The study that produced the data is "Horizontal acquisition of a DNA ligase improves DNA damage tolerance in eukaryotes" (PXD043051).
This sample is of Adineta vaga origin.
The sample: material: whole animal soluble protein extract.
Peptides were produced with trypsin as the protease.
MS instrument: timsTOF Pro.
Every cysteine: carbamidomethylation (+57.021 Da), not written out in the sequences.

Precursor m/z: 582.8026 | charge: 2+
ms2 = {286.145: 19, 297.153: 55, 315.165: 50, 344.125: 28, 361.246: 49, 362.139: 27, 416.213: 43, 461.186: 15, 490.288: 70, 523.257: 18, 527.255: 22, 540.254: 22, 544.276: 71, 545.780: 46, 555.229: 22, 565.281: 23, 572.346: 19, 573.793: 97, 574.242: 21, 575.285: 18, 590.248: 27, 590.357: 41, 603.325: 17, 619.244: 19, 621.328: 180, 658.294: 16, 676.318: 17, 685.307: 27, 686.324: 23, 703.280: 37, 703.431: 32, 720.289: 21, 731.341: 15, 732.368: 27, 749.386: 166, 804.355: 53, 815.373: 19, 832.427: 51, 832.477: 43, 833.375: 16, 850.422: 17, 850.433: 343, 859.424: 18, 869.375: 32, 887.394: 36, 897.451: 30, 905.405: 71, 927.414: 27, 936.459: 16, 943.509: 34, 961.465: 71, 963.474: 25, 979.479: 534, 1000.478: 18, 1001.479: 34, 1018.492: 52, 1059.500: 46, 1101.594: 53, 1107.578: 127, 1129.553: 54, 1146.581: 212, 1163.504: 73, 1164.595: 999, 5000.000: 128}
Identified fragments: y3 +TLK (361.246), y4 +E (490.288), y5 +M (621.328), y6 +Q (749.386), y7 +T (850.433), y8 +E (979.479), y9 +K (1107.578), b3 +GKE (315.165), b4 +T (416.213), b5 +Q (544.276), b7 +ME (804.355), b8 +T (905.405), b9 +L (1018.492), y5-H2O (603.325), y6-NH3 (732.368), y7-H2O (832.427), y8-H2O (961.465), y9-NH3++ (545.780), b3-H2O (297.153), b5-NH3 (527.255), b6-NH3 (658.294), b8-H2O (887.394), b9-H2O (1000.478), precursor-H2O++ (573.793), precursor (1164.595), MET-H2O internal (344.125), MET internal (362.139)
Best hit: GKETQMETLK
Conf.: 0.99
Molecular formula: C48H85N13O18S
Calculated monoisotopic mass: 1163.5856 Da
Cleavages seen: 9 of 9
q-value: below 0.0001
Residues the ladder does not order: none